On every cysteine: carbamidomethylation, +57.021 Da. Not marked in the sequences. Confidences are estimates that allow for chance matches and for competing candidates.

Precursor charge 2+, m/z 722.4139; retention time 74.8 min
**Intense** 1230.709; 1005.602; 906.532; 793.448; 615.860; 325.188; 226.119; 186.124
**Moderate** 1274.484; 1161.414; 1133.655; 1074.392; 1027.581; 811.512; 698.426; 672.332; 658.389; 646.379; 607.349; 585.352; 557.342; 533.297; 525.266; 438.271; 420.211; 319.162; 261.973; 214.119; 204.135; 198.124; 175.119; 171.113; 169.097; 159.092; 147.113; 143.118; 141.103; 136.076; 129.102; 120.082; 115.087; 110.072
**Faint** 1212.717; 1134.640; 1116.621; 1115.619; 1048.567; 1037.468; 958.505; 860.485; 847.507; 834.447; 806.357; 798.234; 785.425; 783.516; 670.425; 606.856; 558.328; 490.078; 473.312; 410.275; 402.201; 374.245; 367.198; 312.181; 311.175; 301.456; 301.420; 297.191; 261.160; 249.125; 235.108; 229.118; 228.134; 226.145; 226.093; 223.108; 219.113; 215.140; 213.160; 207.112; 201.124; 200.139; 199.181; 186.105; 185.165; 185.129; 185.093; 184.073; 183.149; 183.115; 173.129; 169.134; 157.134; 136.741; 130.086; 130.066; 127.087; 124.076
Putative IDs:
1. NVPQVLFLITDGK (confident)
Mods: none
Elemental formula: C67H110N16O19
Monoisotopic mass: 1442.8133 Da
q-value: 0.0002
Protein match: Collagen alpha-6(VI) chain isoform X1 (LOC100535278, A0AC58H351)
Organism: Danio rerio
Precursor neutral mass: 1442.813 Da
Identified fragments: {"immonium F": 120.082, "y1-H2O": 129.102, "y1-NH3": 130.086, "y1": 147.113, "internal VL-CO": 185.165, "a2": 186.124, "internal PQ-CO": 198.124, "internal QV-CO": 200.139, "y2": 204.135, "internal VL": 213.160, "b2": 214.119, "internal IT": 215.140, "internal PQ": 226.119, "internal QV": 228.134, "internal LF": 261.160, "b3": 311.175, "y3": 319.162, "internal VPQ": 325.188, "internal LFL": 374.245, "y4-H2O": 402.201, "y4": 420.211, "internal PQVL": 438.271, "internal VLFL": 473.312, "y5": 533.297, "y10-H2O²⁺": 558.328, "y11-H2O²⁺": 606.856, "y11-NH3²⁺": 607.349, "y11²⁺": 615.860, "y6": 646.379, "internal PQVLFL": 698.426, "y7": 793.448, "y8": 906.532, "y9": 1005.602, "y10": 1133.655, "y11": 1230.709}

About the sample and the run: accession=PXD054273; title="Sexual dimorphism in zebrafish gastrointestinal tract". Derived from Danio rerio. Sample details: material: gastrointestinal tract. Peptides were produced with trypsin as the protease. Instrument: Q Exactive HF (fragmentation by HCD).